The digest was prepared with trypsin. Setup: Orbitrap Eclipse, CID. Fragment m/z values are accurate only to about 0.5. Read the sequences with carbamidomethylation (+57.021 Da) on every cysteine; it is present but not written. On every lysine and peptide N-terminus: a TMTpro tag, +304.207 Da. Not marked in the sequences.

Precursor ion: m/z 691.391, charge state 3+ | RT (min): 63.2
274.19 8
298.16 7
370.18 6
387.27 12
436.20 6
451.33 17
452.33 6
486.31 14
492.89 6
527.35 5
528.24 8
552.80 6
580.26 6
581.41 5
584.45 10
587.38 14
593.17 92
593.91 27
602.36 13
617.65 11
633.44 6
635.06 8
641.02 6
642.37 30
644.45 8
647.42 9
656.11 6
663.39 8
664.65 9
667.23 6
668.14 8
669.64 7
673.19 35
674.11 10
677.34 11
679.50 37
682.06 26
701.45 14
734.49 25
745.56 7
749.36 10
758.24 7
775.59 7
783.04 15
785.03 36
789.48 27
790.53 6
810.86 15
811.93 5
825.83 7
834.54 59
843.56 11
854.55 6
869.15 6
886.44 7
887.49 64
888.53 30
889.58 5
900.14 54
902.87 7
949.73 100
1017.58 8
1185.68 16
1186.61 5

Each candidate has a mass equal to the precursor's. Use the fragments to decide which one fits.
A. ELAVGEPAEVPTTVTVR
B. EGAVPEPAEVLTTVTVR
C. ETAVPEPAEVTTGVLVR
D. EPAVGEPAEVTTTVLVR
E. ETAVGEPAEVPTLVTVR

It's D: EPAVGEPAEVTTTVLVR. Looking at matched b and y ions, we get 2 for A, 8 for B, 5 for C, 12 for D and 4 for E.

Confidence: confident, 99%
Assigned peaks: 274.19 y2 | 370.18 y3-17 | 387.27 y3 | 486.31 y4 | 528.24 b8^2 | 587.38 y5 | 593.17 b9^2 or y11^2 | 602.36 b3 | 633.44 b10-18^2 | 642.37 b10^2 | 677.34 y13-18^2 | 701.45 b4 | 734.49 b12-18^2 | 785.03 b13-18^2 | 789.48 y7 | 790.53 y7 isotope | 834.54 b14-18^2 | 843.56 b14^2 | 887.49 b6 | 900.14 b15^2 | 949.73 b16^2 | 1017.58 y9 | 1185.68 y11 | 1186.61 y11 isotope